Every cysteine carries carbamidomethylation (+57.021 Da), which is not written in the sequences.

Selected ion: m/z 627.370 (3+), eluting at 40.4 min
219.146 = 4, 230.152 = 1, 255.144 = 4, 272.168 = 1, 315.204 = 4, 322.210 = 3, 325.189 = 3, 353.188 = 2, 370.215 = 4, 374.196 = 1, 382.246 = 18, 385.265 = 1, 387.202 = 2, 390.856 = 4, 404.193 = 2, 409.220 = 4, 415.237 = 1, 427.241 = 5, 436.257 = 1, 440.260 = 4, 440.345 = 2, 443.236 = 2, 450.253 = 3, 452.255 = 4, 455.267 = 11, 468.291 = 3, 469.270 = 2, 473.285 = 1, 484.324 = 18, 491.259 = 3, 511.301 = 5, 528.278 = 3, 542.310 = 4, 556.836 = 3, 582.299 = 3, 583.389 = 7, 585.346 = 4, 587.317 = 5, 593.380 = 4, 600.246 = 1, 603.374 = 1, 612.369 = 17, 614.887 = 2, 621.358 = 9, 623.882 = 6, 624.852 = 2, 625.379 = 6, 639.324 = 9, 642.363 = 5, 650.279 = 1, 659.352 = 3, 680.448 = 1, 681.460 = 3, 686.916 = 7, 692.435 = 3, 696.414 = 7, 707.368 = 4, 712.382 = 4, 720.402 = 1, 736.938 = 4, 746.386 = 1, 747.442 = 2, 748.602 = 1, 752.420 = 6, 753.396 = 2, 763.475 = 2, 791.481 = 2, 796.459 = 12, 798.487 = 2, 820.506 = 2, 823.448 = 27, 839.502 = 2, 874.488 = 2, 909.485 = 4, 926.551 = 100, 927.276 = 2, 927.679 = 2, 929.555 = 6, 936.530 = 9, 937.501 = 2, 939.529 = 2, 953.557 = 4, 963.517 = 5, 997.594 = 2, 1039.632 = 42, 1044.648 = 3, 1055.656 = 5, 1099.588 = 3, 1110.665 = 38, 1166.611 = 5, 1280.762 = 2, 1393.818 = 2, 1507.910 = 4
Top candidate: QPFVQGLALYT[Dehydrated]PVVLPR
Estimated confidence: 90%
PTMs: dehydration on T11; Calculated mass: 1879.0720 Da; Explained intensity: 63%; Bonds covered: 11 of 16; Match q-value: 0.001; Protein match: Angiotensinogen (AGT, P01019); Position in protein: 212-228; Observed mass: 1879.088 Da
Identified fragments: 255.144 [y2-NH3], 272.168 [y2], 382.246 [y7 2+], 455.267 [y8-NH3 2+], 484.324 [y4], 582.299 [b5-H2O], 583.389 [y5], 603.374 [y11-H2O 2+], 612.369 [y11 2+], 621.358 [p-H2O 3+], 639.324 [b6-H2O], 642.363 [internal PFVQGL], 680.448 [y6], 696.414 [y13-NH3 2+], 752.420 [b7-H2O], 753.396 [b7-NH3], 763.475 [y7], 823.448 [b8-H2O], 926.551 [y8], 936.530 [b9-H2O], 937.501 [b9-NH3], 1039.632 [y9], 1099.588 [b10-H2O], 1110.665 [y10], 1280.762 [y12], 1507.910 [y14]

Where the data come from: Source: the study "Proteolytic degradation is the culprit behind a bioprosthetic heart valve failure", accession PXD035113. The sample was sourced from Homo sapiens. Protease used: trypsin. For these measurements the instrument was maXis.